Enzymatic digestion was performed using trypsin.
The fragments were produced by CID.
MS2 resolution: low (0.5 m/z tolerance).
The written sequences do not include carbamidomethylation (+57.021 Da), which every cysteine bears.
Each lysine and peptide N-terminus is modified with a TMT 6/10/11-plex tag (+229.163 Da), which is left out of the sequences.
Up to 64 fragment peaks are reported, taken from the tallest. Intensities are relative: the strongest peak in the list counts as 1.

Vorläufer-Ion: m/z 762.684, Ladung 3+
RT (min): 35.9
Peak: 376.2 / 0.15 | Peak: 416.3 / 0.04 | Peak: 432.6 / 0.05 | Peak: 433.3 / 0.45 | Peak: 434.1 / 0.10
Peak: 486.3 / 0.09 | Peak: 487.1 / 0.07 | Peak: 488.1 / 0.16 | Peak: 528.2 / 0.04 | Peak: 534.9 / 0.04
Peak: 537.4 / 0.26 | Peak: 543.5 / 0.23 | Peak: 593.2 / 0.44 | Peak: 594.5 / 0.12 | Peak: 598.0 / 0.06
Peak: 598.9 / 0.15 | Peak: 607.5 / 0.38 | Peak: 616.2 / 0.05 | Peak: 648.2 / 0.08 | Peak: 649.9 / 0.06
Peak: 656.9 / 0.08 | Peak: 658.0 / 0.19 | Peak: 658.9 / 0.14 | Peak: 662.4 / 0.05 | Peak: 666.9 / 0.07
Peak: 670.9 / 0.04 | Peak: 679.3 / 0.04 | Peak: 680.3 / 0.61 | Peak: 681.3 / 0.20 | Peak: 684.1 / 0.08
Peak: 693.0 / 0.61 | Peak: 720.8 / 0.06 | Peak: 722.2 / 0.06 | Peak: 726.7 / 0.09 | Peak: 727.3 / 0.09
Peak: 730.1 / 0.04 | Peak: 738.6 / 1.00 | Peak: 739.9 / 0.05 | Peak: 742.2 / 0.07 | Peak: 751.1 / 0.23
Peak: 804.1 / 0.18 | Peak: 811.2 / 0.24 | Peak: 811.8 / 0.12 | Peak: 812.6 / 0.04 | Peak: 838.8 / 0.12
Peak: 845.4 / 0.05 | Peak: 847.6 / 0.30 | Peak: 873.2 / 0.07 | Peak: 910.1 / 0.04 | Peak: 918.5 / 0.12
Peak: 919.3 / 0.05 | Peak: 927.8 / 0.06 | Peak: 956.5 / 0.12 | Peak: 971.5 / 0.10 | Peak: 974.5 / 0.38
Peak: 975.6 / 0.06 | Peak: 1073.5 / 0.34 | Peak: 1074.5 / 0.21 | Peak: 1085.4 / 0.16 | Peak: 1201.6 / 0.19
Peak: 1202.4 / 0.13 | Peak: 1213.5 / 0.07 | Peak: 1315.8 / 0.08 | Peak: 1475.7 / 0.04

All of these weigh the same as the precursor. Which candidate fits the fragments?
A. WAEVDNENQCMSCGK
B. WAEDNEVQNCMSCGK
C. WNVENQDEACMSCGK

Selected: B, WAEDNEVQNCMSCGK.

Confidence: 0.99
Assignments: 376.2 -> y1+, 433.3 -> y2+, 434.1 -> y2+ 13C, 486.3 -> y6++, 528.2 -> b7-H2O++, 537.4 -> b7++, 543.5 -> y7++, 593.2 -> y3+, 607.5 -> y8++, 616.2 -> b3+, 656.9 -> y9++, 662.4 -> y4-H2O+, 680.3 -> y4+, 681.3 -> y4+ 13C, 738.6 -> b10++, 804.1 -> b11++, 838.8 -> b12-H2O++ or b12-NH3++, 845.4 -> b5+, 847.6 -> b12++, 918.5 -> b13-H2O++, 971.5 -> y6+, 974.5 -> b6+, 975.6 -> b6+ 13C, 1073.5 -> b7+, 1074.5 -> b7+ 13C, 1085.4 -> y7+, 1201.6 -> b8+, 1202.4 -> b8+ 13C, 1213.5 -> y8+, 1475.7 -> b10+